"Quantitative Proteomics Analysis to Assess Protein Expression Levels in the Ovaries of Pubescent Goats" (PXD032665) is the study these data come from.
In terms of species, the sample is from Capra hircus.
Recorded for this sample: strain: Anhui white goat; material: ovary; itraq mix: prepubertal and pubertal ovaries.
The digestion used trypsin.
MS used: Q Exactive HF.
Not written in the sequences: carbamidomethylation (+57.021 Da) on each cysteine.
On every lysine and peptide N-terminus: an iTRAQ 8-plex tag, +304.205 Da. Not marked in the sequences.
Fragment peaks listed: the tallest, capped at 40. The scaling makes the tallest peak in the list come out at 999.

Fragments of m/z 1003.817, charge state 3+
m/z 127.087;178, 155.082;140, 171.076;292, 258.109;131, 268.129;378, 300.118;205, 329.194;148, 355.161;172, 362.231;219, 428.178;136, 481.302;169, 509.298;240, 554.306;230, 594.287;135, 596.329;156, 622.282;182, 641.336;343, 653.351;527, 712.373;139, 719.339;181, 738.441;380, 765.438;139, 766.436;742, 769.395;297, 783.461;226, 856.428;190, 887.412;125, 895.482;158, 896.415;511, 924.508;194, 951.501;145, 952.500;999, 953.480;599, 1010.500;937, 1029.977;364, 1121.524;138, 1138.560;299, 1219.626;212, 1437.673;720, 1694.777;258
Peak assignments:
mz,ion
329.194,y3
554.306,y6
641.336,y7
712.373,y8
769.395,y9
856.428,y10
953.480,y11
1010.500,y12
1138.560,y13
1437.673,y16
719.339,y16^2
1694.777,y19
896.415,y20^2
1029.977,y23^2
362.231,b1
509.298,b2
596.329,b3
653.351,b4
766.436,b5
1121.524,y13-17
887.412,y20-18^2
481.302,a2
738.441,a5
127.087,internal-GP-28
155.082,internal-GP
171.076,internal-P(ox)G
258.109,internal-EQ
268.129,internal-GPP(ox)
300.118,internal-P(ox)GE
355.161,internal-PP(ox)GS
428.178,internal-P(ox)GEQ
Call: GFSGLQGPP(ox)GPP(ox)GSP(ox)GEQGPSGASGPAGPR
Reliability: medium
Next best: -